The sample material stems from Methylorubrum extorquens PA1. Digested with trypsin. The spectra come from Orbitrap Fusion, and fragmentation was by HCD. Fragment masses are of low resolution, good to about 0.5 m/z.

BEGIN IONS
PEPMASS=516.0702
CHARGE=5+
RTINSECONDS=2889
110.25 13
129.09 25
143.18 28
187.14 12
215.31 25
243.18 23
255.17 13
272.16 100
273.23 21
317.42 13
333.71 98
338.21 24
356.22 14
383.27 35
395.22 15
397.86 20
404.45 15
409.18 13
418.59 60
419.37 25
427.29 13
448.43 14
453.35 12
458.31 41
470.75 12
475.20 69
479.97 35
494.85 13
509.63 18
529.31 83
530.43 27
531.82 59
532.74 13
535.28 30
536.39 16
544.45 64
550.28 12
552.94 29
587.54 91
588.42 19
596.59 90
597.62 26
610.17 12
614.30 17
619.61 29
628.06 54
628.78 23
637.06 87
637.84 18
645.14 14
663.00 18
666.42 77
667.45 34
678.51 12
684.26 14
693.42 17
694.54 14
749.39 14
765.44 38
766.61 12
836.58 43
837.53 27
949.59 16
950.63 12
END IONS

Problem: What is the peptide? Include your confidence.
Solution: LKGHTNSYGEQGIELLAVHAGEPR (prob. 0.99)

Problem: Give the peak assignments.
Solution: immonium H at 110.25, y2-NH3 at 255.17, y2 at 272.16, y6++ at 333.71, y7++ or y3-H2O at 383.27, y4 at 458.31, b9++ at 479.97, y5 at 529.31, y5 M+1 at 530.43, y10++ at 531.82, b10++ at 544.45, y11++ at 596.59, b12-H2O++ at 628.06, b12++ at 637.06, y6 at 666.42, y6 M+1 at 667.45, b13++ at 693.42, y7 at 765.44, y7 M+1 at 766.61, y8 at 836.58, y8 M+1 at 837.53, y9 at 949.59, y9 M+1 at 950.63

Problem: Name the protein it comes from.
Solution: Cyclic nucleotide-binding protein (BK022_21830, A0A1S1P1D7), residues 202 to 225; the same sequence is also encoded elsewhere (other genes: 1).

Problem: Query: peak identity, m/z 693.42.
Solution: The signal at m/z 693.42 corresponds to b13++, namely the first 13 residues (LKGHTNSYGEQGI), charge 2+.

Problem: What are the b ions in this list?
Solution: b9, b10, b12 and b13.

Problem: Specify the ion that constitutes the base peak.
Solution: That's y2 at m/z 272.16, in other words the last 2 residues (PR), charge 1+.